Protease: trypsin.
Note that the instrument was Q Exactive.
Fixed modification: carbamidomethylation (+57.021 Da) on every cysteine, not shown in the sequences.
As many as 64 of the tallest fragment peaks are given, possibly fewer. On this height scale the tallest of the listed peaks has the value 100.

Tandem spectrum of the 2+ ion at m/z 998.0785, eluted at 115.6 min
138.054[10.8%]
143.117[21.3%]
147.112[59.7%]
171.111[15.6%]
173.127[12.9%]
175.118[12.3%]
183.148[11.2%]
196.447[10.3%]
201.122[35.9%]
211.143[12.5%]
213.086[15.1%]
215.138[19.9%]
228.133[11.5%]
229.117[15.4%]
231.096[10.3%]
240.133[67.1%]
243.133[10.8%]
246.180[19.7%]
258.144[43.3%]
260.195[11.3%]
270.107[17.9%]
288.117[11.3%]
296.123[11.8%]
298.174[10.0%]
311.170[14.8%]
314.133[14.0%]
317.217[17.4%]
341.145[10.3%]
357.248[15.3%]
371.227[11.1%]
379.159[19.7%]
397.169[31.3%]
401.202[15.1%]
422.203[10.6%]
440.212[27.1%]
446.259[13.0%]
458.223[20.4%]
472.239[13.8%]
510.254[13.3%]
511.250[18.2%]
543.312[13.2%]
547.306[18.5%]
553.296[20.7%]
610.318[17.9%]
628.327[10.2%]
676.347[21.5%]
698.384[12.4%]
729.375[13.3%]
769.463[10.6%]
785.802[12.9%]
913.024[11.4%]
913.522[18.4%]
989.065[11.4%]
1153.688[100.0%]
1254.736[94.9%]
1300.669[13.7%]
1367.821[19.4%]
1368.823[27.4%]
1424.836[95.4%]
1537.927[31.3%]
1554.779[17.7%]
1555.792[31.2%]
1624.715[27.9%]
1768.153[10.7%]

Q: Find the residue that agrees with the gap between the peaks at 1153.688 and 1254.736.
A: The gap amounts to 101.048; the matching residue is threonine (T) at residue mass 101.048.

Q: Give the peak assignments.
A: y1 +K 147.112, y2 +L 260.195, y10 1153.688, y11 +T 1254.736, y12 +I 1367.821, y13 +G 1424.836, y14 +L 1537.927, y14^2 769.463, y17^2 +GTE 913.024, b2 +AV 171.111, b3 +G 228.133, b5 +TE 458.223, b7 +LG 628.327, y3-H2O 371.227, b4-H2O 311.170, b5-H2O 440.212, b6-H2O 553.296, b7-H2O 610.318, a2 143.117, precursor-H2O^2 989.065, internal TE-H2O 213.086, internal IT 215.138, internal TE 231.096, internal VGT-H2O 240.133, internal EL 243.133, internal VGT 258.144, internal GTE-H2O 270.107, internal GTE 288.117, internal TPV 298.174, internal GTEL 401.202, y17^2 M+1 913.522, y12 M+1 1368.823

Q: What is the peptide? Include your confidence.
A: AVGTELGITPVIIRGEELK
Chance of being right: 99%

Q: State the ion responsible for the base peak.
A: The ion y10 gives the peak at m/z 1153.688; it corresponds to the last 10 residues (PVIIRGEELK), charge 1+.

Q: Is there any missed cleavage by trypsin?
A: Missed cleavage count: 1; located after R14.